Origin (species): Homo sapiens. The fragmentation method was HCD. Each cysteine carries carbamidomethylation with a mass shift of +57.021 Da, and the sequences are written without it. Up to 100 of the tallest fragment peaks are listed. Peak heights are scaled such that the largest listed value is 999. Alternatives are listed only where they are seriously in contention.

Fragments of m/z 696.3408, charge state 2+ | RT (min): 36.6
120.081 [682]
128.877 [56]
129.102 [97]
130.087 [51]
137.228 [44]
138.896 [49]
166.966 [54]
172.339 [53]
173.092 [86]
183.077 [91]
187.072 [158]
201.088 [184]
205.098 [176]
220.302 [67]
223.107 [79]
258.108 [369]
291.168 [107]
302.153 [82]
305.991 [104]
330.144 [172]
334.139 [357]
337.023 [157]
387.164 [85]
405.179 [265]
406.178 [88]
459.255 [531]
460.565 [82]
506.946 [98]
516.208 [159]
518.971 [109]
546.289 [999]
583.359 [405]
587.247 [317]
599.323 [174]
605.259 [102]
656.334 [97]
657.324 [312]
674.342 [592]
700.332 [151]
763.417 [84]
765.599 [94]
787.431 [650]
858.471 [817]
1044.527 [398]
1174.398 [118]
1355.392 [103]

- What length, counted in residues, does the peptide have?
  The peptide has 14 residues.

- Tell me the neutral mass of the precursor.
  1390.667 Da, the result of (m/z minus 1.00728) times 2.

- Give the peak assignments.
  y3 +SGK (291.168), y5 +PA (459.255), y6 +S (546.289), y7 +Q (674.342), y8 +L (787.431), y9 +A (858.471), y11 +GE (1044.527), b2 +EA (201.088), b4 +FG (405.179), b6 +EA (605.259), y1-H2O (129.102), y1-NH3 (130.087), y7-H2O (656.334), y7-NH3 (657.324), b2-H2O (183.077), b3-H2O (330.144), b4-H2O (387.164), b5-H2O (516.208), b6-H2O (587.247), b7-H2O (700.332), a2 (173.092), int GE (187.072), int FG (205.098), int GEA (258.108), int FGE (334.139), Imm-F (120.081)

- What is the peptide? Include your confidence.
  EAFGEALQSPASGK
Confidence in the match: 99%